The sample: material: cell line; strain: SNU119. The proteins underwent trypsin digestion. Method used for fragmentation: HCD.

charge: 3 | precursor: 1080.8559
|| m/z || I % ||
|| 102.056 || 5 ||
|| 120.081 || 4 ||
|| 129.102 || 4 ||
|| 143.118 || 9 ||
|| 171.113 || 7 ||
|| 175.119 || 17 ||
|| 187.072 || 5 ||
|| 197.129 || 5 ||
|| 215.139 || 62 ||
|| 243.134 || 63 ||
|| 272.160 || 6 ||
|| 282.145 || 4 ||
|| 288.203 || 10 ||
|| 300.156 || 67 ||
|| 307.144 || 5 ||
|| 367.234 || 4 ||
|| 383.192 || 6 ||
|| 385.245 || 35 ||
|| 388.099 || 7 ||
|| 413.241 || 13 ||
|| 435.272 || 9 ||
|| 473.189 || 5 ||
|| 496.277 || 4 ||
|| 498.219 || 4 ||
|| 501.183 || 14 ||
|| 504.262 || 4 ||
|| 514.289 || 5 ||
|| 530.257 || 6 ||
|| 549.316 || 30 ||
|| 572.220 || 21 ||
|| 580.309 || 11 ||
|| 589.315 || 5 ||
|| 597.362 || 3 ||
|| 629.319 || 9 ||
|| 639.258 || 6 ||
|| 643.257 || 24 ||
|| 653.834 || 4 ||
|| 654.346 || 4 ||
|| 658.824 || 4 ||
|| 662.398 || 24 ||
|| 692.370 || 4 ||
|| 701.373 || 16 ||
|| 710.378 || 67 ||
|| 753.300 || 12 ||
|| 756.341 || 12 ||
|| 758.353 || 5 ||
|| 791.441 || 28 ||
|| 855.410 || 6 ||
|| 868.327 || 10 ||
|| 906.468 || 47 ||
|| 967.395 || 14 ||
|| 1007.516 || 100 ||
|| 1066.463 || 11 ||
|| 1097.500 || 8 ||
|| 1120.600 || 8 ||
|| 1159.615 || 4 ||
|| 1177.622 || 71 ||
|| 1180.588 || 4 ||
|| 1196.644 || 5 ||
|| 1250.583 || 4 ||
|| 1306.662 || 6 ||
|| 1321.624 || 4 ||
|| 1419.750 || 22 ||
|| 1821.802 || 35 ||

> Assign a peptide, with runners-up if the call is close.
(ac)-DVDEAYMNKVELESRLEGLTDEINFLR
Confidence in the match: probable
Alternatives: none in contention

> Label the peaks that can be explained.
1007.52 y8, 1177.62 y10, 710.38 y12²⁺, 300.16 internal-LEG, 243.13 internal-EL, 215.14 internal-LT, 906.47 y7, 549.32 y4, 791.44 y6, 662.40 y5, 1419.75 y12, 572.22 b5, 175.12 y1, 701.37 y12-H2O²⁺, 501.18 b4, 413.24 internal-LEGL, 580.31 y10-H2O²⁺, 288.20 y2, 435.27 y3, 143.12 internal-GL-CO, 1120.60 y9, 171.11 internal-GL, 272.16 internal-GLT, 1306.66 y11, 473.19 a4, 589.32 y10²⁺, 187.07 internal-EG, 102.06 imm. E, 197.13 internal-LT-H2O, 653.83 y11²⁺, 504.26 y8²⁺, 1159.62 y10-H2O, 282.15 internal-LEG-H2O, 120.08 imm. F

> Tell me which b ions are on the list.
b4 and b5.

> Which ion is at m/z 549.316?
That's y4 at m/z 549.316, in other words the last 4 residues (NFLR), charge 1+.

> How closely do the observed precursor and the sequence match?
The deviation from the calculated m/z of 1080.8625 is -6.1 ppm.

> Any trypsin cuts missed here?
The enzyme failed to cut after K9 and R15, giving a count of 2.